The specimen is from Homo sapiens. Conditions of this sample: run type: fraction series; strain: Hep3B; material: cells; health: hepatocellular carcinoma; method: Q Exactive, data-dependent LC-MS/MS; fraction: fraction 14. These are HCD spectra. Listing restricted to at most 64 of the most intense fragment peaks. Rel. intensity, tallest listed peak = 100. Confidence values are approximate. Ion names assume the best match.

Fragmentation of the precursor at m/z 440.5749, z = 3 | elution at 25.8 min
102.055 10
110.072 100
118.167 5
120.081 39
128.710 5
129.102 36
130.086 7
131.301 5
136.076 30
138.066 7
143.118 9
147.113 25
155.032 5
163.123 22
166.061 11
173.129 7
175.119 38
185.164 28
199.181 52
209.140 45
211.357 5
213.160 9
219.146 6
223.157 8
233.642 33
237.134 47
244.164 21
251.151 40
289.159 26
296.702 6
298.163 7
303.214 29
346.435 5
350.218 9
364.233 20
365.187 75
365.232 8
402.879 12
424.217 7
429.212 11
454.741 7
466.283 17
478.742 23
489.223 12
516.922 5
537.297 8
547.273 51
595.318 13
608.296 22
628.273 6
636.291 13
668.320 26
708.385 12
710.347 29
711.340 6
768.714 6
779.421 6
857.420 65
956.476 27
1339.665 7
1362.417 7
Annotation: 175.119 y1 +R; 303.214 y2 +K; 233.642 y3++ +Y; 595.318 y4 +E; 298.163 y4++; 710.347 y5 +D; 857.420 y6 +F; 429.212 y6++; 956.476 y7 +V; 478.742 y7++; 547.273 y8++ +H; 365.187 y8+++; 402.879 y9+++ +L; 364.233 b3 +LLH; 289.159 y4-H2O++; 199.181 a2; 209.140 int HV-CO; 223.157 int LH-CO; 237.134 int HV; 251.151 int LH; 350.218 int LHV; 102.055 imm E; 110.072 imm H; 120.081 imm F; 136.076 imm Y
Proposed peptides: {"LLHVFDEYKR": 0.99}
Mods: none | Elemental formula: C62H94N16O16 | Monoisotopic mass: 1318.7034 Da | Error: -0.4 ppm | Backbone bonds with an ion: 9 of 9 | Protein: Annexin A4 (ANXA4, P09525) | Measured neutral mass: 1318.703 Da | Order not fixed by the main ion series: none